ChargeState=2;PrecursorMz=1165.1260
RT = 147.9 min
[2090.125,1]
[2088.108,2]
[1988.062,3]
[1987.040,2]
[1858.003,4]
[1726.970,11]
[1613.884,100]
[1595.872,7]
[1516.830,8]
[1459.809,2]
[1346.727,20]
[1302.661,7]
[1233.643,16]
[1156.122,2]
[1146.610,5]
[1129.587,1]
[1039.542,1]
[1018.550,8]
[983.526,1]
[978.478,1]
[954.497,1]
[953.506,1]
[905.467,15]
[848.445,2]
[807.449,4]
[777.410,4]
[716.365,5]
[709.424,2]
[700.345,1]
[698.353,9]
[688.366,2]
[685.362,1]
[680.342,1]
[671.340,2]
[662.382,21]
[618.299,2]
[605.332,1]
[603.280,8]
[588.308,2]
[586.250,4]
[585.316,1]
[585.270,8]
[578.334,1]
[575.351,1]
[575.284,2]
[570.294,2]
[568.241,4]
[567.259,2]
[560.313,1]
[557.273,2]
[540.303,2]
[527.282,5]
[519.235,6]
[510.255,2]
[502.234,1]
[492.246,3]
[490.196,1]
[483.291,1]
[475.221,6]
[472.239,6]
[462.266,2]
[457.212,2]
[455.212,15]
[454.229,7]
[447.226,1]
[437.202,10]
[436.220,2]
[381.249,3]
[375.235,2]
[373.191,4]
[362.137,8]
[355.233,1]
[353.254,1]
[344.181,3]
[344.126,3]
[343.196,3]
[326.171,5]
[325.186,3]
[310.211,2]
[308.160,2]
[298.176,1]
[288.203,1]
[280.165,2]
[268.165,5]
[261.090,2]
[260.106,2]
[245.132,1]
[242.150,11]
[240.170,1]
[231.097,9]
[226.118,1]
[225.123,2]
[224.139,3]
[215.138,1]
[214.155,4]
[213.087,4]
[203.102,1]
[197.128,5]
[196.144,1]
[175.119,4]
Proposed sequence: QLTEMLPGILSQLGADSLSSLR
Probability correct: 0.99
Runners-up: none in contention
Formula: C100H173N27O34S
Precursor error: +0.7 ppm
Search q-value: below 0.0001
Assignments:
175.119  y1
197.128  internal-LT-H2O
203.102  internal-TE-CO
213.087  internal-TE-H2O
214.155  a2
215.138  internal-LT
224.139  b2-H2O
225.123  b2-NH3
231.097  internal-TE
242.150  b2
245.132  internal-ML
261.090  internal-EM
268.165  internal-LPG
288.203  y2
325.186  b3-H2O
326.171  b3-NH3
343.196  b3
344.126  internal-TEM-H2O
344.181  internal-LTE
362.137  internal-TEM
375.235  y3
381.249  internal-LPGI
454.229  b4-H2O
455.212  b4-NH3
462.266  y4
472.239  b4
475.221  internal-LTEM
575.284  a5
575.351  y5
585.270  b5-H2O
586.250  b5-NH3
603.280  b5
662.382  y6
688.366  a6
698.353  b6-H2O
716.365  b6
777.410  y7
807.449  y16++
848.445  y8
905.467  y9
983.526  b9
1018.550  y10
1129.587  y11-NH3
1146.610  y11
1156.122  precursor-H2O++
1233.643  y12
1346.727  y13
1459.809  y14
1516.830  y15
1595.872  y16-H2O
1613.884  y16
1726.970  y17
1858.003  y18
1987.040  y19
2088.108  y20

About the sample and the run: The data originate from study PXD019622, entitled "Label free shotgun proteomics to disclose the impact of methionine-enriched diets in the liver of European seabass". The sample material stems from Dicentrarchus labrax. Conditions of this sample: material: liver; time: 85 days of feeding. Proteolytic enzyme: trypsin. Data acquired on Q Exactive.